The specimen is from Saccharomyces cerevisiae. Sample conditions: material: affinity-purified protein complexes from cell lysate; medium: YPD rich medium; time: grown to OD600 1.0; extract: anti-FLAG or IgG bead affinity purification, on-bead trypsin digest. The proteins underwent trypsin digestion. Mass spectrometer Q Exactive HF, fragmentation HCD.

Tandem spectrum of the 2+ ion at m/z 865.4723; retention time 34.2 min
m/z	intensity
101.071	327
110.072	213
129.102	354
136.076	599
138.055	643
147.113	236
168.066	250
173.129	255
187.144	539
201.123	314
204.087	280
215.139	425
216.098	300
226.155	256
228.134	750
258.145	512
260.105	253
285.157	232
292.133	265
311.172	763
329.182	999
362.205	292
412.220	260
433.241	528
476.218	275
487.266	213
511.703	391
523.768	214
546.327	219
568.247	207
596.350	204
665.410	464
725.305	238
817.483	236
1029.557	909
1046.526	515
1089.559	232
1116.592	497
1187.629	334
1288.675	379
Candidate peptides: {"INTLTASPDGTLIASAGK": "99%"}
Molecular formula: C74H128N20O27
Theoretical neutral mass: 1728.9258 Da
From protein: Small ribosomal subunit protein RACK1 (ASC1, P38011)
Position in protein: 199-216
Protein's organism: Saccharomyces cerevisiae
Neutral mass: 1728.930 Da
Assignments: y1-18 129.102, y1 147.113, internal TL-28 187.144, internal TL 215.139, internal NT 216.098, b2 228.134, y3-17 258.145, b3-18 311.172, b3 329.182, y4 362.205, y5 433.241, y6 546.327, y9 817.483, y11 1029.557, y12 1116.592, y13 1187.629, y14 1288.675